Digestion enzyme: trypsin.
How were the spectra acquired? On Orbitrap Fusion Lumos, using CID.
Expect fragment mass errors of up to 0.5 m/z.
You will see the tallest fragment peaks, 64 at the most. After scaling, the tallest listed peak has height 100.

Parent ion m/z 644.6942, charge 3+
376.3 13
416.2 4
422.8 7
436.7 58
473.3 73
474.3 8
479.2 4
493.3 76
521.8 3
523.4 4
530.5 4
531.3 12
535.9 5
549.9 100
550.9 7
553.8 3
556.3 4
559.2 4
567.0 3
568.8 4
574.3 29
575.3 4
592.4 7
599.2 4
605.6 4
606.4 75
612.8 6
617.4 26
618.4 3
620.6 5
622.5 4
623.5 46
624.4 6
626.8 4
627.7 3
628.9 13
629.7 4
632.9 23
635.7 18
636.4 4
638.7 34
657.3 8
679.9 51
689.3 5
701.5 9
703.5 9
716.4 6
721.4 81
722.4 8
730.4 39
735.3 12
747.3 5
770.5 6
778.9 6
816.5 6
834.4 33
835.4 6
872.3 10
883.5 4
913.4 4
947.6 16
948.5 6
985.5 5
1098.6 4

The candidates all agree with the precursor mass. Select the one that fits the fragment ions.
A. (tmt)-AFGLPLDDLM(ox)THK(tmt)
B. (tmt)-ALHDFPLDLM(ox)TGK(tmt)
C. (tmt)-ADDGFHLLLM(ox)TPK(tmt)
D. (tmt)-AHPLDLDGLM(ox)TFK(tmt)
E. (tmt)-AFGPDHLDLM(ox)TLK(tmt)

C
b and y ion matches: 4 for A, 5 for B, 23 for C, 5 for D and 4 for E.

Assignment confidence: very strong, 99%
Matched peaks: {"b8²⁺": 549.9, "y4": 721.4, "b7²⁺": 493.3, "b9²⁺": 606.4, "y2": 473.3, "b6²⁺": 436.7, "b10²⁺": 679.9, "b11²⁺": 730.4, "parent-H2O³⁺": 638.7, "y5": 834.4, "y3": 574.3, "y6": 947.6, "y1": 376.3, "b5": 735.3, "b3": 531.3, "b6": 872.3, "y4-H2O": 703.5, "y10²⁺": 701.5, "y4+i": 722.4, "b12²⁺": 778.9, "y5+i": 835.4, "y6+i": 948.5, "b7": 985.5, "y3+i": 575.3, "b2": 416.2, "b8": 1098.6}